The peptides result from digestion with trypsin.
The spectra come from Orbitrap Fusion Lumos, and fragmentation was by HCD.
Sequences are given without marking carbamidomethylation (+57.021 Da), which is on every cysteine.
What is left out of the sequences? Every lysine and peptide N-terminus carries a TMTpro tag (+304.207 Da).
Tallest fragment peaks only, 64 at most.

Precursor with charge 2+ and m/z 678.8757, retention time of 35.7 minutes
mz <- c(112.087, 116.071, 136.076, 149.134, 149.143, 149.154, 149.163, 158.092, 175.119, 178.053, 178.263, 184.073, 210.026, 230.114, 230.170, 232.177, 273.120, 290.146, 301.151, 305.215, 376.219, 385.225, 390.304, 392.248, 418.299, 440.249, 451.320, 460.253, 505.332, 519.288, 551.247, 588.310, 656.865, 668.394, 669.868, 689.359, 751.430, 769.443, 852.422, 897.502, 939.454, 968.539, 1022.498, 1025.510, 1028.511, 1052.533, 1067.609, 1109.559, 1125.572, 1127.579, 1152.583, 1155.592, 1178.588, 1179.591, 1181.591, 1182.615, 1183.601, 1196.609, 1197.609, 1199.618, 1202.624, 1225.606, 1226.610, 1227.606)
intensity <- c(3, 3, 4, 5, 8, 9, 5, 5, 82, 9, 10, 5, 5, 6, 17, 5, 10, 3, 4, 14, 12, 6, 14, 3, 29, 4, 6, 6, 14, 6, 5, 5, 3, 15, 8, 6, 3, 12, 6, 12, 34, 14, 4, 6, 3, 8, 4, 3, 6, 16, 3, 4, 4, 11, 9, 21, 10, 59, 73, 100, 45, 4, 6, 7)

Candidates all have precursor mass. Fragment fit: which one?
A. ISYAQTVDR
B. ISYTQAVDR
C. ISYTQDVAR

Selected: B, ISYTQAVDR. Number of matched b and y ions: 11 for A, 14 for B and 12 for C.

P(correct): 99%
Ion assignments:
- y1, 175.12
- y2, 290.15
- y4, 460.25
- y5, 588.31
- y6, 689.36
- y7, 852.42
- y8, 939.45
- b1, 418.30
- b2, 505.33
- b3, 668.39
- b4, 769.44
- b5, 897.50
- b6, 968.54
- b7, 1067.61
- y1-NH3, 158.09
- y2-NH3, 273.12
- b4-H2O, 751.43
- a1, 390.30
- parent-H2O++, 669.87
- internal TQA, 301.15
- imm. R-NH3, 112.09
- imm. Y, 136.08
- intact tag, 305.22